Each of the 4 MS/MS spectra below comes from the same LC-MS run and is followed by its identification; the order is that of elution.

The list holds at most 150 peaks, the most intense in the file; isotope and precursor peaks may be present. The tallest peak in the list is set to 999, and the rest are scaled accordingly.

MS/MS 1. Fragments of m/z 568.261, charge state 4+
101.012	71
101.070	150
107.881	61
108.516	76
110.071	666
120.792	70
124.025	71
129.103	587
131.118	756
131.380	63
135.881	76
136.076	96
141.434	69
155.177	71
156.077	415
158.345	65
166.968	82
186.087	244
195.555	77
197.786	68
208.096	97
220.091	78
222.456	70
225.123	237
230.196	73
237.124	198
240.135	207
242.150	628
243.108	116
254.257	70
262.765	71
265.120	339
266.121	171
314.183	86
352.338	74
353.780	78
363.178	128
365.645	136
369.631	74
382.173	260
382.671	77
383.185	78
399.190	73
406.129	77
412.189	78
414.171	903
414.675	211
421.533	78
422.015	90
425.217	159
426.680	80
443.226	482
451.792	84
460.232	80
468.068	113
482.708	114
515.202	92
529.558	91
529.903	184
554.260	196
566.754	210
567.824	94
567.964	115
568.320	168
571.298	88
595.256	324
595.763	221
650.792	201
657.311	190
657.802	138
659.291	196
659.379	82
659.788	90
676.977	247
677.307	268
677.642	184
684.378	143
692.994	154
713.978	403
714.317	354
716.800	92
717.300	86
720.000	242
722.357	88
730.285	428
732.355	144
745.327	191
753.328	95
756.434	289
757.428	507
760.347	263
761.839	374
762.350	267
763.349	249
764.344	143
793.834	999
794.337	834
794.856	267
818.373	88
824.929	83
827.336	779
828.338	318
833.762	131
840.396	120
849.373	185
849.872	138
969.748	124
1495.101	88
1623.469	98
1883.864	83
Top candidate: LQGQKEPGDQGPAHPPGADM(ox)SH
Conf.: strong
Formula: C94H144N30O34S
Source protein: Small ribosomal subunit protein uS2m (MRPS2, Q9Y399)
Residues: 273-294
Species: Homo sapiens
Annotated peaks:
immonium Q: 101.070
immonium H: 110.071
y1: 156.077
b2-17: 225.123
b2: 242.150
y2: 243.108
int. GQK: 314.183
int. GPAH: 363.178
y7(2+): 365.645
y8-64(2+): 382.173
y8-64(2+) M+1: 382.671
y8(2+): 414.171
y8(2+) M+1: 414.675
int. GQKE: 443.226
y9(2+): 482.708
y16(3+): 529.558
y12(2+): 595.256
y12(2+) M+1: 595.763
y13(2+): 659.291
y13(2+) M+1: 659.788
y20(3+): 676.977
y20(3+) M+1: 677.307
y20(3+) M+2: 677.642
b6: 684.378
y14(2+): 716.800
y14(2+) M+1: 717.300
b14(2+): 722.357
y7: 730.285
y16-64(2+): 761.839
b15-17(2+): 762.350
y16(2+): 793.834
y16(2+) M+1: 794.337
y8: 827.336
y8 M+1: 828.338

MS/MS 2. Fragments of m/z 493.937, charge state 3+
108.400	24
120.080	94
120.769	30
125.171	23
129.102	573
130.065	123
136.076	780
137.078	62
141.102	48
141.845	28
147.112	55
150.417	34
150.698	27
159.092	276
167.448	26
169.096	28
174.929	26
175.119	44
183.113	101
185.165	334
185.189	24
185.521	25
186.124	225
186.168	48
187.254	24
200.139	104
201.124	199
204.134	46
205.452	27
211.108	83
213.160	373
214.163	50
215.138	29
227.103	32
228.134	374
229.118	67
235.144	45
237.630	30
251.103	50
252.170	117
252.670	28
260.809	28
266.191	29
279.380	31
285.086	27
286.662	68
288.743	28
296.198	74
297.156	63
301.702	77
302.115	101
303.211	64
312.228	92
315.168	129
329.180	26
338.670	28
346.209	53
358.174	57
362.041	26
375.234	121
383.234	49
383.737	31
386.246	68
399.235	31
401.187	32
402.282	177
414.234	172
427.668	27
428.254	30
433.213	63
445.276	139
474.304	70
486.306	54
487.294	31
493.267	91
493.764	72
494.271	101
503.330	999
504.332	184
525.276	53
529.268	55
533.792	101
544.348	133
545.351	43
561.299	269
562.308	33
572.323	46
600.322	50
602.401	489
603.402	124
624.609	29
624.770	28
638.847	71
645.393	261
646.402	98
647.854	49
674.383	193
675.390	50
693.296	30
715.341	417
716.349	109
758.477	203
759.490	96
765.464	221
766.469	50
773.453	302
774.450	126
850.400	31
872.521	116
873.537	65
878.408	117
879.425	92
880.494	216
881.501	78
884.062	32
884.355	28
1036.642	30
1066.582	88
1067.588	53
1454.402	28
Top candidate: GKEVWDYVTVRK
Conf.: very strong
Formula: C68H106N18O19
Source protein: Retinoid-inducible serine carboxypeptidase (SCPEP1, Q9HB40)
Residues: 36-47
Species: Homo sapiens
Annotated peaks:
y1-18: 129.102
immonium Y: 136.076
immonium Y M+1: 137.078
y1: 147.112
immonium W: 159.092
b2-17: 169.096
int. VT-18: 183.113
b2: 186.124
int. VT: 201.124
int. EV-18: 211.108
int. EV: 229.118
y4(2+): 252.170
y4(2+) M+1: 252.670
b3-18: 297.156
y5(2+): 301.702
int. WD: 302.115
y2: 303.211
b3: 315.168
b6(2+): 358.174
y6(2+): 383.234
y6(2+) M+1: 383.737
y3: 402.282
b4: 414.234
y4-17: 486.306
y4: 503.330
y4 M+1: 504.332
y8-17(2+): 525.276
y8(2+): 533.792
a5: 572.323
b5: 600.322
y5: 602.401
y5 M+1: 603.402
y10-18(2+): 638.847
y10(2+): 647.854
b6: 715.341
b6 M+1: 716.349
y6: 765.464
y6 M+1: 766.469
b7: 878.408
y7: 880.494
y7 M+1: 881.501
y8: 1066.582
y8 M+1: 1067.588

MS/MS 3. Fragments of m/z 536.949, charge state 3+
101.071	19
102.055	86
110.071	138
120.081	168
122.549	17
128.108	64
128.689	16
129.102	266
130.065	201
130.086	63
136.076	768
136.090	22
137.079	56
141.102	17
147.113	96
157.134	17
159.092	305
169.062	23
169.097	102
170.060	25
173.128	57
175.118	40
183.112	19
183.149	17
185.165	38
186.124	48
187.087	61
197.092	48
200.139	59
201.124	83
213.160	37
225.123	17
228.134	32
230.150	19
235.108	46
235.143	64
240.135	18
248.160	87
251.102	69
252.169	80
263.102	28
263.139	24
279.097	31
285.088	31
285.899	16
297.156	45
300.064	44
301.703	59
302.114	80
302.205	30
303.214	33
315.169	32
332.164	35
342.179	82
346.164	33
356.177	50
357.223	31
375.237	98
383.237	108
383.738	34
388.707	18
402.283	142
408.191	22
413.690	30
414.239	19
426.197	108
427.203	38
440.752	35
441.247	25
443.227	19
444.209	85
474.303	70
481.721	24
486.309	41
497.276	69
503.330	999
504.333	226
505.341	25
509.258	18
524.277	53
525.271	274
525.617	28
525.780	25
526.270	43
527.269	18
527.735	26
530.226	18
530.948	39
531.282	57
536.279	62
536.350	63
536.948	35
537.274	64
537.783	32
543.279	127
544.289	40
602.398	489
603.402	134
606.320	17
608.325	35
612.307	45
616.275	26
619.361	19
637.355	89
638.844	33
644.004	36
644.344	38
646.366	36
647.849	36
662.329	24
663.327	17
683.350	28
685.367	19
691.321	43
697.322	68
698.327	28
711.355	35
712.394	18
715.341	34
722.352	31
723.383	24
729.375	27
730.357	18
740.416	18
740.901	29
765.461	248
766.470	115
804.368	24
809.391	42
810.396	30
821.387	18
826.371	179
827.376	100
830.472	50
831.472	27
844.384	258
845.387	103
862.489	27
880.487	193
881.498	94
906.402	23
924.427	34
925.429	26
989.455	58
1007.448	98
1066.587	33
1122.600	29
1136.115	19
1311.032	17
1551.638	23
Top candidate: EGKEVWDYVTVRK
Conf.: very strong
Formula: C73H113N19O22
Source protein: Retinoid-inducible serine carboxypeptidase (SCPEP1, Q9HB40)
Residues: 35-47
Species: Homo sapiens
Annotated peaks:
a1: 102.055
y1-18: 129.102
y1-17: 130.086
immonium Y: 136.076
immonium Y M+1: 137.079
y1: 147.113
immonium W: 159.092
b2-18: 169.062
int. VT-28: 173.128
int. VT-18: 183.112
int. GK: 186.124
int. VT: 201.124
int. DY-28: 251.102
y4(2+): 252.169
b5-18(2+): 263.139
int. DY: 279.097
b3-18: 297.156
y5(2+): 301.703
int. WD: 302.114
y5(2+) M+1: 302.205
y2: 303.214
b3: 315.169
b6-18(2+): 356.177
int. TVR: 357.223
y6(2+): 383.237
y6(2+) M+1: 383.738
y3: 402.283
b7-18(2+): 413.690
int. GKEV: 414.239
b4-18: 426.197
b4-18 M+1: 427.203
y7(2+): 440.752
b4: 444.209
y4-17: 486.309
y4: 503.330
y4 M+1: 504.333
y4 M+2: 505.341
b5-18: 525.271
b5-18 M+1: 526.270
b5-18 M+2: 527.269
int. EVWD: 530.226
prec-18(3+): 530.948
prec-17(3+): 531.282
prec(3+): 536.948
b5: 543.279
y5: 602.398
y5 M+1: 603.402
y10-18(2+): 638.844
y10(2+): 647.849
b6-18: 711.355
y6: 765.461
y6 M+1: 766.470
b7-18: 826.371
b7-18 M+1: 827.376
b7: 844.384
b7 M+1: 845.387
y7: 880.487
y7 M+1: 881.498
b8: 1007.448

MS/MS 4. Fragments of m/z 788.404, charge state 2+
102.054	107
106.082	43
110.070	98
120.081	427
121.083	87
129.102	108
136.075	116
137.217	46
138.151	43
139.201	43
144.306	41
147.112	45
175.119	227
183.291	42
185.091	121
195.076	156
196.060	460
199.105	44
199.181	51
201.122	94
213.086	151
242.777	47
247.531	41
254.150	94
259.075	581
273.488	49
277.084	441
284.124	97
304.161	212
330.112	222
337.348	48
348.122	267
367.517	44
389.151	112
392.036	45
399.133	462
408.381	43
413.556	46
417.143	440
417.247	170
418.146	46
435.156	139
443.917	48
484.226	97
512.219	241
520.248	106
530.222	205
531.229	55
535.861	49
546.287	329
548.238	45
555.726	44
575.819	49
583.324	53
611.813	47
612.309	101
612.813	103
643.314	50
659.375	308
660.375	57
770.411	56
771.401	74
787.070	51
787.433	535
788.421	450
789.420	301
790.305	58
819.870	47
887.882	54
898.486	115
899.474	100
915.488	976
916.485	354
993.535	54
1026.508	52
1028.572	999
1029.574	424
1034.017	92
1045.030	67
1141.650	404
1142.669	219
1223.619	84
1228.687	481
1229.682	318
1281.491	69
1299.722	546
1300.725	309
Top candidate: EM(ox)ASLLQQIEIER
Conf.: very strong
Formula: C66H114N18O24S
Source protein: Large ribosomal subunit protein mL46 (MRPL46, Q9H2W6)
Residues: 69-81
Species: Homo sapiens
Annotated peaks:
a1: 102.054
y1: 175.119
int. SL: 201.122
b2-64: 213.086
b2-18: 259.075
b2: 277.084
b3-64: 284.124
y2: 304.161
b3-18: 330.112
b3: 348.122
b4-18: 417.143
y3: 417.247
b4-18 M+1: 418.146
b4: 435.156
b5-18: 530.222
b5-18 M+1: 531.229
y4: 546.287
b5: 548.238
b6-18: 643.314
y5: 659.375
y5 M+1: 660.375
y6-17: 770.411
y7: 915.488
y7 M+1: 916.485
y8: 1028.572
y8 M+1: 1029.574
y9: 1141.650
y10: 1228.687
y10 M+1: 1229.682
y11: 1299.722
y11 M+1: 1300.725

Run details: The sample is from Homo sapiens. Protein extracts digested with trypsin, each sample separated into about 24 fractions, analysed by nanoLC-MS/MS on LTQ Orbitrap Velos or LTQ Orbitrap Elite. Fragmentation = HCD.